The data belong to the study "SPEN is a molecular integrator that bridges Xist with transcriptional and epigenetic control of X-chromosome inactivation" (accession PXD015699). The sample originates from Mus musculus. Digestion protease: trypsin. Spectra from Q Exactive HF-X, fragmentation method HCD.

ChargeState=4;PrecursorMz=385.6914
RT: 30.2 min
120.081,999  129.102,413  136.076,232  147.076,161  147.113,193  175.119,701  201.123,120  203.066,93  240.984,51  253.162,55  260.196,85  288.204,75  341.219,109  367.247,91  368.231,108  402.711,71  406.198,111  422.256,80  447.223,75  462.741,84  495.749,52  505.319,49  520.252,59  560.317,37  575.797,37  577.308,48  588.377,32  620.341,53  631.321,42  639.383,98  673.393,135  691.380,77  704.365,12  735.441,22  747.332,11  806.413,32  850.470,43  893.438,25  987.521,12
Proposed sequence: SSSQYHDFAEKLK [0.99]
Modified residues: none; Precursor error: -0.0 ppm; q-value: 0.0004; Organism: Mus musculus; Precursor neutral mass: 1538.736 Da; Order taken from the database: S1-Q4, A9-K11
Identified fragments: immonium F 120.081 | y1-H2O 129.102 | immonium Y 136.076 | a2 147.076 | y1 147.113 | y2 260.196 | y9++ 575.797 | y5 588.377 | y10-NH3++ 631.321 | y6 735.441 | y7 850.470 | y8 987.521